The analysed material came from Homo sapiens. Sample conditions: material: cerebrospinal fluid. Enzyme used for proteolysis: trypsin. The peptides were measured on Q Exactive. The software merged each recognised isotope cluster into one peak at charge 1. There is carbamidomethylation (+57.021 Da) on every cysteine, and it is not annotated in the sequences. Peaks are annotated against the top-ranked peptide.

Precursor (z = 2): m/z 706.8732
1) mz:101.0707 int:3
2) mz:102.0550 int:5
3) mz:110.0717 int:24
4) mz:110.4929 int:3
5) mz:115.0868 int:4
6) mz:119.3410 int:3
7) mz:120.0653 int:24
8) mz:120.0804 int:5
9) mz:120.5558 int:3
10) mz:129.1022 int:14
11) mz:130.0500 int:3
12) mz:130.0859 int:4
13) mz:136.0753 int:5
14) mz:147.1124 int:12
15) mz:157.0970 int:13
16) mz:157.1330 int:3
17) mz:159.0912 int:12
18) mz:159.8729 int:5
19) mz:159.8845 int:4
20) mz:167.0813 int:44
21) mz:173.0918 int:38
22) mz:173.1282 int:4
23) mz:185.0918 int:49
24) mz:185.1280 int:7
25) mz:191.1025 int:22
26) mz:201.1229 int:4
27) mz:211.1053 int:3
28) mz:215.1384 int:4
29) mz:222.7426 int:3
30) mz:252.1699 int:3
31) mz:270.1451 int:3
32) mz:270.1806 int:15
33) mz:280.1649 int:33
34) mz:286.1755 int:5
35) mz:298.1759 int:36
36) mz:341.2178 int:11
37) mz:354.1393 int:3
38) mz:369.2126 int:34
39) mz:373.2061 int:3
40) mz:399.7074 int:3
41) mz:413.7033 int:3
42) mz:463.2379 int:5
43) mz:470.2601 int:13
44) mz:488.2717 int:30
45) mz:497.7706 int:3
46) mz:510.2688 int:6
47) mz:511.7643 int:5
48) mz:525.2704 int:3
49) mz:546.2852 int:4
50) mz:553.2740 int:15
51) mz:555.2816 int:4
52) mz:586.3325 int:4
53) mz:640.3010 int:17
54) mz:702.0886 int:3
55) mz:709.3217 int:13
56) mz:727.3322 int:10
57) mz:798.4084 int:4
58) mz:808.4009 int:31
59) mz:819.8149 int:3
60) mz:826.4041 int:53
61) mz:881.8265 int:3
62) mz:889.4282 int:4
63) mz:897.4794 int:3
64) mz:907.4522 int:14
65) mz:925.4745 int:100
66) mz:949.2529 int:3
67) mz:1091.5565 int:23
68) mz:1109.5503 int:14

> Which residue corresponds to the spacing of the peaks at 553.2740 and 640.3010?
Measured gap 87.0270 versus residue mass 87.0320: a match to serine (S).

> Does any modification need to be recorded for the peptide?
No, none to report.

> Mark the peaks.
y1 +T 120.0653; y2 +A 191.1025; y5 +PSI 488.2717; b5 553.2740; b6 +S 640.3010; b7 +S 727.3322; b8 +V 826.4041; b8^2+ 413.7033; b9 +V 925.4745; b9^2+ 463.2379; b10^2+ +P 511.7643; b11 +S 1109.5503; b11^2+ 555.2816; y1-H2O 102.0550; y2-H2O 173.0918; y3-H2O 286.1755; y4-H2O 373.2061; y5-H2O 470.2601; b3-H2O 270.1451; b7-H2O 709.3217; b8-H2O 808.4009; b9-H2O 907.4522; b11-H2O 1091.5565; b11-H2O^2+ 546.2852; a8 798.4084; a9 897.4794; int PS-CO 157.0970; int IA-CO 157.1330; int PS-H2O 167.0813; int SI-CO 173.1282; int PS 185.0918; int IA 185.1280; int SI 201.1229; int PSI-H2O 280.1649; int PSI 298.1759; int PSIA 369.2126; Imm-Q 101.0707; Imm-H 110.0717

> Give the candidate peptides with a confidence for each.
SSIQHSSVVPSIAT 99%

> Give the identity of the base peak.
The peak at m/z 925.4745 comes from b9, that is, the first 9 residues (SSIQHSSVV), charge 1+.

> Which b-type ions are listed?
b5, b6, b7, b8, b9, b10 and b11.

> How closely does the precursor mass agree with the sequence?
Error in ppm: +0.8 (calculated m/z 706.8726).